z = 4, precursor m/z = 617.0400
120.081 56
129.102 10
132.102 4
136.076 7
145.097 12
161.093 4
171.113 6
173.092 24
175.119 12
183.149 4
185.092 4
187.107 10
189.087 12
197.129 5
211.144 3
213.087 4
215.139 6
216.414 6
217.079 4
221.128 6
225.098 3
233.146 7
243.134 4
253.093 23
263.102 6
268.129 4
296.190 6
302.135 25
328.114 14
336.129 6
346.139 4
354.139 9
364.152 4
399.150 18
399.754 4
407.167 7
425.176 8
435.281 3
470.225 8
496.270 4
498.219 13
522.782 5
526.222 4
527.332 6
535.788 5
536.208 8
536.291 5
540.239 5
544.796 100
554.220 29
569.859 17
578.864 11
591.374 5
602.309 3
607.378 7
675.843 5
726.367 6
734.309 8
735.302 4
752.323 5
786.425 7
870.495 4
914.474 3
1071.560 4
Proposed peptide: DHTAEPTFDTFDPSTPDRLFR
Probability correct: 0.99
Could also be: none
Calculated mass: 2464.1295 Da
Cleavages seen: 12 of 20
Observed mass: 2464.131 Da
Order not shown by the fragments: D1-H2, P6-T7, F8-D9, S14-D17, R18-F20
Peaks accounted for: y9 2+ (544.796) | Imm-F (120.081) | b5 (554.220) | internal-TAE (302.135) | internal-TA (173.092) | b2 (253.093) | internal-PSTPD (498.219) | internal-TA-CO (145.097) | internal-ST (189.087) | y1 (175.119) | b3 (354.139) | b7-H2O (734.309) | b5-H2O (536.208) | b4 (425.176) | y6-NH3 (786.425) | b4-H2O (407.167) | y4 2+ (296.190) | b3-H2O (336.129) | y12 2+ (726.367) | internal-FD (263.102) | y4 (591.374) | y11 2+ (675.843) | b7 (752.323) | y9-H2O 2+ isotope (536.291) | y9-H2O 2+ (535.788) | internal-PS (185.092) | y9-NH3 (1071.560) | internal-TFD (364.152) | internal-DP (213.087) | internal-TFD-H2O (346.139) | y8 2+ (496.270) | internal-ST-CO (161.093) | a5 (526.222) | a2 (225.098) | y10 2+ (602.309)

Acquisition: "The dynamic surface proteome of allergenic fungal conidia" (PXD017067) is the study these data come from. Sample details: organism: Alternaria alternata; material: resting conidia. Digestion enzyme: trypsin. Run on Q Exactive.